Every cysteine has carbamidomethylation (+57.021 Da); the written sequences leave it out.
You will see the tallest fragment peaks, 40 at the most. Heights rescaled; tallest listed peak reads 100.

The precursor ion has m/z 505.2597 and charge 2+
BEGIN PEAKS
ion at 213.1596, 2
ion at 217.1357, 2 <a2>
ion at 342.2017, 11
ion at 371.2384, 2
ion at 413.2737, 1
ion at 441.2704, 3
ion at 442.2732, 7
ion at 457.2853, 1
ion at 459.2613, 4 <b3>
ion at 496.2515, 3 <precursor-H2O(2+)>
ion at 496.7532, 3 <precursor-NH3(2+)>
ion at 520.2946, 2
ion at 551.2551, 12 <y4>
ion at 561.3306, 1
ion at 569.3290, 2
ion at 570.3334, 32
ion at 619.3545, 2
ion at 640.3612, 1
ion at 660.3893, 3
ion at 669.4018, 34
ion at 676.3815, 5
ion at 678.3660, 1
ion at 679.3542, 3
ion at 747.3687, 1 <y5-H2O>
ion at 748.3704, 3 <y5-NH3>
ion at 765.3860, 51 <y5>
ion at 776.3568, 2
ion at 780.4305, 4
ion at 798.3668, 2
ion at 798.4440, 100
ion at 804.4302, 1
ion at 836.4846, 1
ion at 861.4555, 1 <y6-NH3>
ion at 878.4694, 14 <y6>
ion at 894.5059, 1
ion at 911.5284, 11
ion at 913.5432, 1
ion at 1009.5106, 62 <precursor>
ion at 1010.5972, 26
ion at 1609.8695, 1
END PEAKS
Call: MIK(hib)NFDR
ID confidence: very likely, 90%
Also possible: none found
PTMs: hydroxyisobutyrylation on K3 | Chemical formula: C44H72N12O13S | Cleavages seen: 3 of 6 | Source protein: Eukaryotic translation initiation factor 5B (Eif5b, Q05D44) | Residues: 680-686 | Species: Mus musculus | Precursor neutral mass: 1008.505 Da

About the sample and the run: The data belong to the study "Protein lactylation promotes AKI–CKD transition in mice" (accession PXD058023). Sampled organism(s): Mus musculus. Experimental condition: material: kidney. Peptides were produced with trypsin as the protease. Instrument for these spectra: timsTOF Pro. Note that fragments of known charge are reported as if singly charged.